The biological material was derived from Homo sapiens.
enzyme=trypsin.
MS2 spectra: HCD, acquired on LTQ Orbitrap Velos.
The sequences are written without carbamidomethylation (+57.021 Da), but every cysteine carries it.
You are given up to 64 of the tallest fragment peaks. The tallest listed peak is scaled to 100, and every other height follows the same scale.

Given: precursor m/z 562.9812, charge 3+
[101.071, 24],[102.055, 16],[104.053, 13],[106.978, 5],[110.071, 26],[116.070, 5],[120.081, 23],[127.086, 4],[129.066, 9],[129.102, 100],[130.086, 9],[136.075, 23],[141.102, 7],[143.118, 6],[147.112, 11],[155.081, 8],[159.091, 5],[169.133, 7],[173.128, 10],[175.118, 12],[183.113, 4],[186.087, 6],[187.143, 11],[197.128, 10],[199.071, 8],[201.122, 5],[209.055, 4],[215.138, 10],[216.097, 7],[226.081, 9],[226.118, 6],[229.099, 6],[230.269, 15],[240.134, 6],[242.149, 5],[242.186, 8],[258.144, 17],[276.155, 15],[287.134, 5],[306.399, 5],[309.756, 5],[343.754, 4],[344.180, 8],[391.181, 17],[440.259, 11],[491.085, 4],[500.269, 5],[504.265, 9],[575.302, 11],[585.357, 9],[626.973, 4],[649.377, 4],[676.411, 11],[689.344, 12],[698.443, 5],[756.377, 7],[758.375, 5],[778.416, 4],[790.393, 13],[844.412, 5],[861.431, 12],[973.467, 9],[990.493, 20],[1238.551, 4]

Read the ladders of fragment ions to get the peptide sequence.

The 3+ precursor ion, m/z 562.9812, has neutral mass 1685.922 Da.

y ions in order from the C-terminus, measured from water plus a proton (19.018):
y1 147.112: +128.094 = K
y2 276.155: +129.043 = E
y3 391.181: +115.026 = D
y4 504.265: +113.084 = L/I
y5 575.302: +71.037 = A
y6 689.344: +114.042 = N
y7 790.393: +101.049 = T
y8 861.431: +71.038 = A
Last y -> MH+ (whole peptide): 825.50 = residues left unassigned

The b ions, taken from the N-terminus, build up from a proton (1.007):
b2 242.186: +241.179 = a mass that would fit K + L/I
b? 585.357: +343.171 = residues left unassigned
b? 698.443: +113.086 = L/I

Across the two ladders, b 698.443 to the complement of y 861.431: 128.06 = Q

Result: {241.179}{343.171}LQATNALDEK, incomplete where a mass is shown. Read L as L or I.

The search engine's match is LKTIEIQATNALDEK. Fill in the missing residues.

LK accounts for the 241.179 gap (calc. 241.179).
TIE accounts for the 343.171 gap (calc. 343.174).
Calculated mass 1685.920 Da; observed 1685.922 Da.

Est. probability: 0.99
Fragment assignments: 101.071 (immonium Q) | 102.055 (immonium E) | 129.102 (y1-H2O) | 130.086 (y1-NH3) | 147.112 (y1) | 242.186 (b2) | 258.144 (y2-H2O) | 276.155 (y2) | 287.134 (int(ATN)) | 344.180 (int(TIE)) | 391.181 (y3) | 504.265 (y4) | 575.302 (y5) | 585.357 (b5) | 689.344 (y6) | 698.443 (b6) | 778.416 (y14-H2O++) | 790.393 (y7) | 861.431 (y8)